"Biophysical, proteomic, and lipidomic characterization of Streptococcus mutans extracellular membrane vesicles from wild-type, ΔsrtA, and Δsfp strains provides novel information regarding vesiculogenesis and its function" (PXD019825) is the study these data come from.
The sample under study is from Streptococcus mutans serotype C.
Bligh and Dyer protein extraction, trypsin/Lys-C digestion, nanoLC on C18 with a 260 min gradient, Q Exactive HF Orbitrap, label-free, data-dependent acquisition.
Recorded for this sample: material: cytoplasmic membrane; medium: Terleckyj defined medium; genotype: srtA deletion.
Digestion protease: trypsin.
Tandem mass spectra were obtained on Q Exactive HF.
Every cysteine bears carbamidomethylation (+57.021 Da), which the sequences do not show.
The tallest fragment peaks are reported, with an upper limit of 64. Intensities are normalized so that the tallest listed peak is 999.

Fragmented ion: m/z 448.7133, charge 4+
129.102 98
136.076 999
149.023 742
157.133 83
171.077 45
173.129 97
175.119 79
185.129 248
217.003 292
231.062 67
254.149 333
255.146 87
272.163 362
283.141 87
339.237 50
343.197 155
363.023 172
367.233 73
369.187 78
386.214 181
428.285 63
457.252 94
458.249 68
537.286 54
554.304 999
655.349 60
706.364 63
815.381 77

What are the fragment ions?
136.08	Y immonium
157.13	a2
175.12	y1
185.13	b2
231.06	DD internal
254.15	b3-H2O
255.15	y2-NH3
272.16	b3
283.14	PAN internal
343.20	ASLA internal
367.23	b4-H2O
369.19	y3-NH3
386.21	y3
457.25	y4
554.30	y5
655.35	y6
815.38	y7

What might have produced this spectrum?
LASLAYDDQCTPANPR, probability 99%

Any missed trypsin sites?
Zero.

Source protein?
Aldehyde-alcohol dehydrogenase (adhE, A0AAX1K2M4), residues 859 to 874.

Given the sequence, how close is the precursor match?
Calculated m/z: 448.7137; error: -0.9 ppm.